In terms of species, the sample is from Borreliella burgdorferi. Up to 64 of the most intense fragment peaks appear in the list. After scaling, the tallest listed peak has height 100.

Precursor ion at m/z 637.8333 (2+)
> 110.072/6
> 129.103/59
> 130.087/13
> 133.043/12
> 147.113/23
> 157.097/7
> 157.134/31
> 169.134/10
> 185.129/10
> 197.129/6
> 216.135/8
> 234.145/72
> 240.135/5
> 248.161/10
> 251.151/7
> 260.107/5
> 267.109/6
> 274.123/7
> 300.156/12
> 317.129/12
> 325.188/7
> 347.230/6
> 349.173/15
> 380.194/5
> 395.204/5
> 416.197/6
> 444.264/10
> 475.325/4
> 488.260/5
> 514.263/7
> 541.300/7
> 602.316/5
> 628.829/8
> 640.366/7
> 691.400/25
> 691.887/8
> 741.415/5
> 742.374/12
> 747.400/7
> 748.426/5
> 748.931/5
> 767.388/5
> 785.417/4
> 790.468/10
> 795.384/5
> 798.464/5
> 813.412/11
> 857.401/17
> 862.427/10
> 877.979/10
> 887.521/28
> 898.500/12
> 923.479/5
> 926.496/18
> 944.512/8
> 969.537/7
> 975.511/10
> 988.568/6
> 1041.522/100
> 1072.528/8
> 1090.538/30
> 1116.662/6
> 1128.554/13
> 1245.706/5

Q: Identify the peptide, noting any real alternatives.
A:
#1 ALDLDRELN(deam)SK, near certain

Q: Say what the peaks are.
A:
  147.113 y_1
  234.145 y_2
  349.173 y_3
  747.400 y_6
  862.427 y_7
  975.511 y_8
  488.260 y_8(2+)
  1090.538 y_9
  602.316 y_10(2+)
  185.129 b_2
  300.156 b_3
  813.412 b_7
  926.496 b_8
  1041.522 b_9
  1128.554 b_10
  129.103 y_1-H2O
  130.087 y_1-NH3
  216.135 y_2-H2O
  1072.528 y_9-H2O
  157.134 a_2
  785.417 a_7
  898.500 a_8
  628.829 precursor-H2O(2+)
  514.263 internal LDRE

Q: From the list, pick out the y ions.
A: y1, y2, y3, y6, y7, y8, y9 and y10.

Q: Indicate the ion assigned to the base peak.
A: You are looking at b_9 at m/z 1041.522, which corresponds to the first 9 residues (ALDLDRELN), charge 1+.